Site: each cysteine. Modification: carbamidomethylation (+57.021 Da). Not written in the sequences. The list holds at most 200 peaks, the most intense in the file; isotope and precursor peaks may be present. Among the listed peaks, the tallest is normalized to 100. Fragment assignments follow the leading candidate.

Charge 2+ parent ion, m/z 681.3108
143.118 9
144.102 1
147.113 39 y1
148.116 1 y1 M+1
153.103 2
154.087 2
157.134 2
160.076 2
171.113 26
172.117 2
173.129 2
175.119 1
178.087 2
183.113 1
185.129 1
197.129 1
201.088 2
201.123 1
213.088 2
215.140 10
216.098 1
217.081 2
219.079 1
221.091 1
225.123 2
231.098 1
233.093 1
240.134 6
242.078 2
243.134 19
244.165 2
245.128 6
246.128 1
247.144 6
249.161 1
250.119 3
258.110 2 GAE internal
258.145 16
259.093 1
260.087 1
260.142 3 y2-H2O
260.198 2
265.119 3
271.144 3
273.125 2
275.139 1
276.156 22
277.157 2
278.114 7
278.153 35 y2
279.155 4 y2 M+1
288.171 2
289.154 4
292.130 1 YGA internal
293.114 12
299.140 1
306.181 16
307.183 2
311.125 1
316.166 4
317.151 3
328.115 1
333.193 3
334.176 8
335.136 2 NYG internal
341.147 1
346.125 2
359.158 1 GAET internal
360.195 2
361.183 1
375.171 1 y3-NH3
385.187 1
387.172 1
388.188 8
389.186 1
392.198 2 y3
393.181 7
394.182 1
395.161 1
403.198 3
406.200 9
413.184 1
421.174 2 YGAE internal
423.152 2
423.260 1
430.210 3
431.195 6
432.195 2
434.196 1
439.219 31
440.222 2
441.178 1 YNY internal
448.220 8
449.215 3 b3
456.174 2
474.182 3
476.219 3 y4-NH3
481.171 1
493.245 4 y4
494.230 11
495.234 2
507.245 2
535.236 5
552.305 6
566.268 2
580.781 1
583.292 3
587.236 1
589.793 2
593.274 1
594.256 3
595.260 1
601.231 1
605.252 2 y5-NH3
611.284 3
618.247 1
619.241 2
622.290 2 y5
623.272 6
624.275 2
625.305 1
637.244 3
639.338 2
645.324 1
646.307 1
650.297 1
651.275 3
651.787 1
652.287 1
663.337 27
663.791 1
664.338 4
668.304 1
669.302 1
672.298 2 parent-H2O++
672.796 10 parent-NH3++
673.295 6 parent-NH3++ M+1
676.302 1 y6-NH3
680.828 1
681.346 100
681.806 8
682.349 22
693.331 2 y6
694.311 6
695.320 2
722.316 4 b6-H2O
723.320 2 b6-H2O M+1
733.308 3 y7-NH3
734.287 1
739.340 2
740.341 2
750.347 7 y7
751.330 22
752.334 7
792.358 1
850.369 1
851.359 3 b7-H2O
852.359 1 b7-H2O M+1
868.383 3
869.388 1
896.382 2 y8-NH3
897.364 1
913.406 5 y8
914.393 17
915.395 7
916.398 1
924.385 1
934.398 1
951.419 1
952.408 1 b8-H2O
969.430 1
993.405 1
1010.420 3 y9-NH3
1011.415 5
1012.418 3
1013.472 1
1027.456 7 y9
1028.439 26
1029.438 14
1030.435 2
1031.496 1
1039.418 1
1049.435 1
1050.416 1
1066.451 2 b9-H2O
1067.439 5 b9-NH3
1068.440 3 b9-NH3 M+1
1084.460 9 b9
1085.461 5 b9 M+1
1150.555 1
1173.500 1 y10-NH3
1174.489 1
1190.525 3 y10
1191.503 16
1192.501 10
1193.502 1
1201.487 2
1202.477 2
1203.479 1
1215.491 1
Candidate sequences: {"(+43.01)-KYNYGAETNMK": 0.85}
Mods: carbamylation on the N-terminus; Calculated monoisotopic mass: 1360.6082 Da; Error: -0.8 ppm; Share of listed intensity explained: 21%; Cleavages seen: 10 of 10; From protein: Egg-specific protein (693022, Q17219); Residues: 465-475

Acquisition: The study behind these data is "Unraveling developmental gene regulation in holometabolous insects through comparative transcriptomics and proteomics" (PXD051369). The sample derives from Bombyx mori. Sample details: material: whole animal; time: egg, freshly laid (white); stage: egg. Cleaved with trypsin. MS instrument: Orbitrap Exploris 480 | fragmentation: HCD.